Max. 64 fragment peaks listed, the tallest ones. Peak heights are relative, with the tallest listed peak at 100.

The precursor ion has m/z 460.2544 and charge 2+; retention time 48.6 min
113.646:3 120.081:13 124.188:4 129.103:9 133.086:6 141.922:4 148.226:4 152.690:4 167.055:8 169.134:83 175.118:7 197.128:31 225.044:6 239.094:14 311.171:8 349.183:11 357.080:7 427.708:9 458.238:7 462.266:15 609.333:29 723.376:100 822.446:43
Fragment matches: 120.081: imm(F), 169.134: a2, 175.118: y1, 197.128: b2, 311.171: b3, 349.183: y3, 458.238: b4, 462.266: y4, 609.333: y5, 723.376: y6, 822.446: y7
Rank 1: PVNFLSSR - 99%
PTMs: none; Elemental formula: C41H66N12O12; Calculated mass: 918.4923 Da; Source protein: Ran-binding protein 3-like (RANBP3L, Q86VV4); Protein's organism: Homo sapiens

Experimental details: Organism of origin: Homo sapiens. The experiment used HCD for fragmentation.